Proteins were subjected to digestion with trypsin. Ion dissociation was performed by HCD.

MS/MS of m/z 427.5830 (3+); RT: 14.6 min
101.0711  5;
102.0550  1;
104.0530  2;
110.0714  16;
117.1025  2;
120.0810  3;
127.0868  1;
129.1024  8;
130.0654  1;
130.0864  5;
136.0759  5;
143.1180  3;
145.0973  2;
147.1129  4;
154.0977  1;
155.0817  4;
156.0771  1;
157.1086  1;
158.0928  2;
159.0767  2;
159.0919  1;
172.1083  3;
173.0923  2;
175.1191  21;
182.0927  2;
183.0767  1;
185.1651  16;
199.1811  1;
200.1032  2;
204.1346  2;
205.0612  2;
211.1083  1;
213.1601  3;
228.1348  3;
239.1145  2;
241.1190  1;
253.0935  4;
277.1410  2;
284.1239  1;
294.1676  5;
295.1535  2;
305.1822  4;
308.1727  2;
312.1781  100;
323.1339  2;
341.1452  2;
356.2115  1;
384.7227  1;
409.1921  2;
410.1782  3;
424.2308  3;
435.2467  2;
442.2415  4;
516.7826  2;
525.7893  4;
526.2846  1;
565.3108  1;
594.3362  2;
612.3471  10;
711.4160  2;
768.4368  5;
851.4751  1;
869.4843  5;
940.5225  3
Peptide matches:
1) IVQATGVGLHTGK (very strong, 99%)
Error: +1.8 ppm; Bond coverage: 10 of 12; Measured neutral mass: 1279.727 Da; Order not fixed by the main ion series: I1-V2, G8-L9
Fragment ions: 101.07: imm Q, 110.07: imm H, 129.10: y1-H2O, 130.09: y1-NH3, 147.11: y1, 185.17: a2, 204.13: y2, 213.16: b2, 305.18: y3, 308.17: int GLH, 356.21: y7²⁺, 384.72: y8²⁺, 424.23: y4-H2O, 435.25: y9²⁺, 442.24: y4, 525.79: y11-H2O²⁺, 526.28: y11-NH3²⁺, 594.34: y6-H2O, 612.35: y6, 711.42: y7, 768.44: y8, 851.48: y9-H2O, 869.48: y9, 940.52: y10